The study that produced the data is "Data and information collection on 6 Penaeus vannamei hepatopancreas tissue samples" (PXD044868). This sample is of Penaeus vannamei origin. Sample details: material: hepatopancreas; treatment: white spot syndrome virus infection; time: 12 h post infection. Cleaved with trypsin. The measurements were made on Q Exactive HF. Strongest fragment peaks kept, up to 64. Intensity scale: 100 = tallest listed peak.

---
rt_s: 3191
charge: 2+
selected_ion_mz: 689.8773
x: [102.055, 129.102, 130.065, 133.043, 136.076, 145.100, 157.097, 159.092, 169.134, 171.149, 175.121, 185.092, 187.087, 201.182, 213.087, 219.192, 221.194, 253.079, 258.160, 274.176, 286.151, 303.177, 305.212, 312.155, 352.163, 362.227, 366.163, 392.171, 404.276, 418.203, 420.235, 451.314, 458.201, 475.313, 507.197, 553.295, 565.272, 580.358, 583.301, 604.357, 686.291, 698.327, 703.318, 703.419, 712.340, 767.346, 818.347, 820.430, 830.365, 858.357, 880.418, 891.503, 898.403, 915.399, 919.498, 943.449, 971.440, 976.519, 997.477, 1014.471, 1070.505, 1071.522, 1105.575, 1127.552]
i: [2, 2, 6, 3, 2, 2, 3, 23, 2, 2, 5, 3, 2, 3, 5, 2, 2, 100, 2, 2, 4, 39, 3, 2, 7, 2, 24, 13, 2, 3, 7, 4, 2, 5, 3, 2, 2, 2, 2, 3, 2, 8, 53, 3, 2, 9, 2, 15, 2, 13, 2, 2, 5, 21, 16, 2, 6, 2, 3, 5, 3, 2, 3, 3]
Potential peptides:
  (+304.21)-GIETDVWVGV 0.70
Measured neutral mass: 1377.740 Da
Identified fragments: immonium E (102.055), y2-H2O (157.097), immonium W (159.092), y3 (274.176), tag ion (305.212), b2 (475.313), b3 (604.357), b5 (820.430), a6 (891.503), b6 (919.498), b7 (1105.575)